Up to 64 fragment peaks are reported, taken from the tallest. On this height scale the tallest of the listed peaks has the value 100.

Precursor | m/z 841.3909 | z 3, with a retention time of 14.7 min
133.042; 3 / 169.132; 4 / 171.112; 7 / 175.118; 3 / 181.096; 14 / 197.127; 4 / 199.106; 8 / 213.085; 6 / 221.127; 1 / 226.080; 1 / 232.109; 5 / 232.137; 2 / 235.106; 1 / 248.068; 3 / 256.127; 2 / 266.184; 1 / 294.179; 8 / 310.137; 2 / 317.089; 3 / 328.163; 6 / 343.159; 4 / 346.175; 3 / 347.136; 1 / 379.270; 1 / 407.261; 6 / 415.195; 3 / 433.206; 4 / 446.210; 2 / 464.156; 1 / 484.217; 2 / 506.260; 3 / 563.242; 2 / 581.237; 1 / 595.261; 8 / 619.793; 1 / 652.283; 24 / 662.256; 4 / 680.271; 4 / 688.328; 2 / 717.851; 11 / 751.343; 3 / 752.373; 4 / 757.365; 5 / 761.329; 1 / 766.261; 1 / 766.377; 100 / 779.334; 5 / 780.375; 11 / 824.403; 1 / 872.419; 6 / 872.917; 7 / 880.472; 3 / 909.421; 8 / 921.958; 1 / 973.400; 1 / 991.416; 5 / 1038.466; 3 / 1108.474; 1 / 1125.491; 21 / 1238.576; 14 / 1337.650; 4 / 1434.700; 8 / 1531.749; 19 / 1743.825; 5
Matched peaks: immonium C(cam) 133.042, int. VP-CO 169.132, a2+ 171.112, y1+ 175.118, b2-H2O+ 181.096, int. VP 197.127, b2+ 199.106, int. PD 213.085, int. FS 235.106, int. SC(+57.02) 248.068, int. PPV 294.179, int. PDP 310.137, b3-H2O+ 328.163, b3+ 346.175, int. SC(+57.02)V 347.136, int. PPVI 407.261, b4-H2O+ 415.195, b4+ 433.206, y7-H2O++ 446.210, int. PDPPV 506.260, y4+ 595.261, y10++ 619.793, y5+ 652.283, b6-H2O+ 662.256, b6+ 680.271, y12++ 717.851, a7+ 751.343, y13-H2O++ 757.365, b7-H2O+ 761.329, y13++ 766.377, b7+ 779.334, y6+ 780.375, y15++ 872.419, y15++ M+1 872.917, y7+ 909.421, y16++ 921.958, b9-H2O+ 973.400, b9+ 991.416, y8+ 1038.466, y9-NH3+ 1108.474, y9+ 1125.491, y10+ 1238.576, y11+ 1337.650, y12+ 1434.700, y13+ 1531.749, y15+ 1743.825
Peptide call: PTFSSC(+57.02)VPDPPVISEEKGPC(+57.02)YR
Est. probability: 99%
Modified residues: carbamidomethylation on C6 and carbamidomethylation on C20 | Formula: C110H168N28O36S2 | Cleavages seen: 16 of 21 | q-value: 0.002 | Neutral mass: 2521.151 Da | Termini: one end was not made by the enzyme | Residues the ladder does not order: P1-T2, S5-C6, P8-D9, P19-Y21

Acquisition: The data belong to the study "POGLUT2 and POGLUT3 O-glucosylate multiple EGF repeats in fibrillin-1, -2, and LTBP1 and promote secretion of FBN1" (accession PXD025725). The sample derives from Homo sapiens. The proteins underwent trypsin digestion. Instrument: Q Exactive (fragmentation by HCD).